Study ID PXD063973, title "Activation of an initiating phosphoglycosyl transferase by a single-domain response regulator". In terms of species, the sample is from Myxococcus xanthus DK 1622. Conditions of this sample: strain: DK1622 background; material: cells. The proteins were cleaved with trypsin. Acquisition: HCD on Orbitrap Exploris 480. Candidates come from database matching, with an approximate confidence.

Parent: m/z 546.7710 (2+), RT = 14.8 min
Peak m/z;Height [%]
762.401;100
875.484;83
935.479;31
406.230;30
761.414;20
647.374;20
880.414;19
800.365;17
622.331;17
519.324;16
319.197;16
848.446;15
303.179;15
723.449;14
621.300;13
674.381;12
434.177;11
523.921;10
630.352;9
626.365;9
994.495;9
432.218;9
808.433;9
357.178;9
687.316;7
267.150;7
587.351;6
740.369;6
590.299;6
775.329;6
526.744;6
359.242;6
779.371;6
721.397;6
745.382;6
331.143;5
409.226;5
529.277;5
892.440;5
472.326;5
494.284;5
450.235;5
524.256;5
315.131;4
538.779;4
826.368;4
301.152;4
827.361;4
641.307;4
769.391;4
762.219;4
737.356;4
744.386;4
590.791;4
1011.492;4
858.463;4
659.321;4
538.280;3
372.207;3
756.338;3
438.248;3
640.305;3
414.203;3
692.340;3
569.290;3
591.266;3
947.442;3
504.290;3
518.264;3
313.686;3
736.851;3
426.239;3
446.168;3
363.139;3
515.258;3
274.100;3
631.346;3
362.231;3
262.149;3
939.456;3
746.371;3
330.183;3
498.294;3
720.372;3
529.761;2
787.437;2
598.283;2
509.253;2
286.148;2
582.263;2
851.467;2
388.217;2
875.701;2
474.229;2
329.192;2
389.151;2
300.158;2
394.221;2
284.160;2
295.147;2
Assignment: GC[Carbamidomethyl]IDQLSTAK
Reliability: near certain, 99%
PTMs: carbamidomethylation on C2; Formula: C44H77N13O17S; Calculated mass: 1091.5281 Da; Precursor error: -0.6 ppm; Matched intensity: 40%; Bonds covered: 6 of 9; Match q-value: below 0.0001; Precursor neutral mass: 1091.527 Da; Order not shown by the fragments: Q5-L6, T8-K10
Peak assignments:
762.401,y(7)
875.484,y(8)
406.230,y(4)
647.374,y(6)
319.197,y(3)
630.352,y(6)-NH3
357.178,int(IDQ)
687.316,b(6)
745.382,y(7)-NH3
331.143,b(3)
744.386,y(7)-H2O
858.463,y(8)-NH3
659.321,a(6)
756.338,b(7)-H2O
438.248,y(8)²⁺
518.264,y(9)²⁺
446.168,b(4)
509.253,y(9)-H2O²⁺
388.217,y(4)-H2O
389.151,int(C[Carbamidomethyl]ID)